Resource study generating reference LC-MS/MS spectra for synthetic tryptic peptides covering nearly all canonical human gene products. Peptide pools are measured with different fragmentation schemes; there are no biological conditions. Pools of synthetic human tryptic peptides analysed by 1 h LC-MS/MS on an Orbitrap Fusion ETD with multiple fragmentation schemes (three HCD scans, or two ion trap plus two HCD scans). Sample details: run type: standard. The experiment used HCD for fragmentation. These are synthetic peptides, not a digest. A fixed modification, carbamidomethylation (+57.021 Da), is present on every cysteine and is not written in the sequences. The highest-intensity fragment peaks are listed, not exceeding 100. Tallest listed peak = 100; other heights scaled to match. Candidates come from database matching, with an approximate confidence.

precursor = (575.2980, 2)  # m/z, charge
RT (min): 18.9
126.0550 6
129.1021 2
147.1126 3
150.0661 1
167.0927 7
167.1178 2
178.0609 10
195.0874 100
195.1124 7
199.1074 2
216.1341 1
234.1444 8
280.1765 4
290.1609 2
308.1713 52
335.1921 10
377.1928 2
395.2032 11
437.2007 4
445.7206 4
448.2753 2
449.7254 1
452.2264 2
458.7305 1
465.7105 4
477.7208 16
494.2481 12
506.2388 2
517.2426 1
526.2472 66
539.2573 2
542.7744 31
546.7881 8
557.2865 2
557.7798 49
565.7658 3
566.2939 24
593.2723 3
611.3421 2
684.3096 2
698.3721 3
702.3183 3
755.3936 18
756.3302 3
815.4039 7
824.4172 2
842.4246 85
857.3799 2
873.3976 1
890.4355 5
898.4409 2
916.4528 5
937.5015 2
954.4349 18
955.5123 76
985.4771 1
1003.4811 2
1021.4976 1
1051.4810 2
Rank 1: GHISGSYITSK 99%
Mods: none | Calculated monoisotopic mass: 1148.5826 Da | Precursor error: -1.0 ppm | Intensity explained: 64% | Cleavages seen: 10 of 10 | Measured neutral mass: 1148.581 Da
Marked peaks: 129.10 is y1-H2O, 147.11 is y1, 167.09 is a2, 195.09 is b2, 216.13 is y2-H2O, 234.14 is y2, 280.18 is a3, 290.16 is b3-H2O, 308.17 is b3, 335.19 is y3, 377.19 is b4-H2O, 395.20 is b4, 448.28 is y4, 449.73 is b9-H2O^2+, 452.23 is b5, 458.73 is b9^2+, 539.26 is b6, 546.79 is y10^2+, 566.29 is precursor-H2O^2+, 611.34 is y5, 684.31 is b7-H2O, 698.37 is y6, 702.32 is b7, 755.39 is y7, 815.40 is b8, 824.42 is y8-H2O, 842.42 is y8, 898.44 is b9-H2O, 916.45 is b9, 937.50 is y9-H2O, 955.51 is y9, 985.48 is b10-H2O, 1003.48 is b10